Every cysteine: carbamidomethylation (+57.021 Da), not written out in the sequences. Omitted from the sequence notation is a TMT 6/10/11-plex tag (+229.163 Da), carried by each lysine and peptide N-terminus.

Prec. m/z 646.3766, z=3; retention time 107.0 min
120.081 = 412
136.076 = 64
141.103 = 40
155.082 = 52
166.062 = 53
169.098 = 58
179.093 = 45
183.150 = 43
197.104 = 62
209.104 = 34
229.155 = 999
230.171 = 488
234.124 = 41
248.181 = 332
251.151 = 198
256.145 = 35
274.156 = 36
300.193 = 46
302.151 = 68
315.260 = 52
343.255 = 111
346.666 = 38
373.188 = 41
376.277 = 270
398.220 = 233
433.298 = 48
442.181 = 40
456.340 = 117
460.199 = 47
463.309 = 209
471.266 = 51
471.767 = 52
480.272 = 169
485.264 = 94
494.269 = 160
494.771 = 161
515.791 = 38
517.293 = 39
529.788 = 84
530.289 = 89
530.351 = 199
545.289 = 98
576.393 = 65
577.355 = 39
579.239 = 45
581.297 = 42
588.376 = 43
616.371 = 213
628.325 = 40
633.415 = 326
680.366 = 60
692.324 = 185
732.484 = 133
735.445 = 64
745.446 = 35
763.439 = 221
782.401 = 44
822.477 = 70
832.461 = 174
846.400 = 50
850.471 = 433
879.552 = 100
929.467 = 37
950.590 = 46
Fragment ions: 376.277 -> y1 +K; 463.309 -> y2 +S; 576.393 -> y3 +L; 633.415 -> y4 +G; 732.484 -> y5 +V; 879.552 -> y6 +F; 950.590 -> y7 +A; 343.255 -> b1 +L; 456.340 -> b2 +L; 616.371 -> b3 +C; 763.439 -> b4 +F; 850.471 -> b5 +S; 494.269 -> b6++ +H; 529.788 -> b7++ +A; 832.461 -> b5-H2O; 485.264 -> b6-H2O++; 315.260 -> a1; 588.376 -> a3; 735.445 -> a4; 822.477 -> a5; 209.104 -> internal HA; 120.081 -> immonium F; 230.171 -> tag ion; 494.771 -> b6++ 13C; 530.289 -> b7++ 13C
Rank 1: LLCFSHAFVGLSK (almost certain, 99%)
Mods: only the fixed ones
Molecular formula: C85[13C]8H147N19[15N]2O21S
Theoretical neutral mass: 1936.1010 Da
Error: +3.6 ppm
Matched intensity: 52%
Source protein: Protein O-linked-mannose beta-1,4-N-acetylglucosaminyltransferase 2 (Pomgnt2, Q8BW41)
Protein positions: 226-238
Species: Mus musculus
Neutral mass: 1936.108 Da
Residues whose order the peaks leave open: none

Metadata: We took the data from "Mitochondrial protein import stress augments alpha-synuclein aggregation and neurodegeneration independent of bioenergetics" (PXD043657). Source organism: Mus musculus. Experimental condition: material: spinal cord, Triton X-100 insoluble fraction; extract: 0.5% Triton X-100 insoluble fraction. Proteolysis: trypsin. The experiment used Orbitrap Fusion Lumos as its mass spectrometer.